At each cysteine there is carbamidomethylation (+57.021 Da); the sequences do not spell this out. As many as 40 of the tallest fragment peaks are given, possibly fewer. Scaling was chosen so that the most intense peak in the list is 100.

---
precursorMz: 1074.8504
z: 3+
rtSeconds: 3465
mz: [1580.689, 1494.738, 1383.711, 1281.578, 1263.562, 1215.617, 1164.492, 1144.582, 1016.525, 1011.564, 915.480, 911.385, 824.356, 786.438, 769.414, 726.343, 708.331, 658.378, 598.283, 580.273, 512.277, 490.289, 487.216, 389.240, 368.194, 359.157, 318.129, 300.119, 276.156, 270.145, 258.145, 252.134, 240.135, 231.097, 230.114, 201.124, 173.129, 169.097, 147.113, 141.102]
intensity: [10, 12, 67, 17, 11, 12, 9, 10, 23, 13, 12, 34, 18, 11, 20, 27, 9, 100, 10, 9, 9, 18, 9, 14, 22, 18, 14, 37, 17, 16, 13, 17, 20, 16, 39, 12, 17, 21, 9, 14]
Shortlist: {"TQEQAEHSPSSVTESIQPAAQTEQPATIEK": "99%"}
PTMs: none; Formula: C134H216N38O54; Calculated mass: 3221.5324 Da; Explained intensity: 91%; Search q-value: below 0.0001; Source protein: Chemotaxis protein CheA (cheA, B4EYQ3); Location: 268-297; Organism: Proteus mirabilis; Measured neutral mass: 3221.529 Da
Peaks accounted for: 147.113 (y1) | 276.156 (y2) | 389.240 (y3) | 490.289 (y4) | 658.378 (y6) | 786.438 (y7) | 915.480 (y8) | 1016.525 (y9) | 1144.582 (y10) | 1215.617 (y11) | 1383.711 (y13) | 230.114 (b2) | 359.157 (b3) | 487.216 (b4) | 824.356 (b7) | 911.385 (b8) | 1281.578 (b12) | 258.145 (y2-H2O) | 769.414 (y7-NH3) | 1494.738 (y14-NH3) | 1164.492 (b11-H2O) | 1263.562 (b12-H2O) | 1580.689 (b15-H2O) | 141.102 (int. PA-CO) | 169.097 (int. PA) | 173.129 (int. VT-CO) | 201.124 (int. VT) | 231.097 (int. TE) | 240.135 (int. PAA) | 252.134 (int. PAT-H2O) | 270.145 (int. PAT) | 300.119 (int. TES-H2O) | 318.129 (int. TES) | 368.194 (int. QPAA) | 598.283 (int. PAAQTE)

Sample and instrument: Species in the dataset: Candida albicans and Proteus mirabilis HI4320. Pellets were bead-beaten in SDS lysis buffer; supernatants were concentrated on C4 SPE. Proteins were reduced, alkylated, acetone-precipitated and digested with trypsin/LysC. Nano-LC on a 50 cm C18 column, positive ESI, Q Exactive HF data-dependent Top15 HCD, label-free. Sample details: strain: HI4320; medium: KBM cell culture medium; treatment: none (unconditioned medium); time: 5 h. Peptides were produced with trypsin as the protease. Instrument: Q Exactive HF.